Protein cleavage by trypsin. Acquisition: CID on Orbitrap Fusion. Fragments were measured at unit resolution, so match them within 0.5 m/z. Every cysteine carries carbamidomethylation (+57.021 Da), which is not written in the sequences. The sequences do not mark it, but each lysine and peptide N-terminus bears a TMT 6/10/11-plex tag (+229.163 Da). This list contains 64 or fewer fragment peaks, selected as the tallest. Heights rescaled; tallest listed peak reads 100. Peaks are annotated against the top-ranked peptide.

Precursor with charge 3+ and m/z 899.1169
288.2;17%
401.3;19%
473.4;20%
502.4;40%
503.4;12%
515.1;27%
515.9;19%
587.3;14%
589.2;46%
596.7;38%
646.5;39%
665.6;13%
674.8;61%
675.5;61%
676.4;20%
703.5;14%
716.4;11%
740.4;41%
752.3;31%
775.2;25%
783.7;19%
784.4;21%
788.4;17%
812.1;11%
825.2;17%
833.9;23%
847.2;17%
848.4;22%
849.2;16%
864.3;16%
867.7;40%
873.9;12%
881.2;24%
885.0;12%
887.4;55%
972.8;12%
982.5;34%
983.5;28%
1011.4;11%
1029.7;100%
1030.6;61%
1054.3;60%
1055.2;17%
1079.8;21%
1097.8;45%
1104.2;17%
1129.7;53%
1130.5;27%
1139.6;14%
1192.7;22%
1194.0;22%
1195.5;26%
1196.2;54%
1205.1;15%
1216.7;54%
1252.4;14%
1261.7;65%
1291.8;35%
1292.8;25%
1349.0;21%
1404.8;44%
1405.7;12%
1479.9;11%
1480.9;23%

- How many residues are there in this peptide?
  Length: 22 residues.

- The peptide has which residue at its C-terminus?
  R, arginine.

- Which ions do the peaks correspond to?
  288.2 (y2), 401.3 (y3), 502.4 (y4), 503.4 (y4 13C), 665.6 (y11-18^2+), 675.5 (b4), 676.4 (b4 13C), 740.4 (b12^2+), 752.3 (y13^2+), 775.2 (b13-18^2+), 825.2 (y14-18^2+), 833.9 (y14^2+), 867.7 (y7), 972.8 (b16^2+), 982.5 (y8), 1011.4 (y18^2+), 1029.7 (b8), 1030.6 (b8 13C), 1054.3 (b17^2+), 1097.8 (b18^2+), 1129.7 (y9), 1130.5 (y9 13C), 1192.7 (b9), 1216.7 (y10), 1252.4 (b21-18^2+), 1291.8 (b10), 1292.8 (b10 13C), 1404.8 (y12), 1405.7 (y12 13C), 1479.9 (b12)

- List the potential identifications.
  VMNTPTGVYVGMSFDDYSTLLR [99%]

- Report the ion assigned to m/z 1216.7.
  m/z 1216.7 is y10: the last 10 residues (SFDDYSTLLR), charge 1+.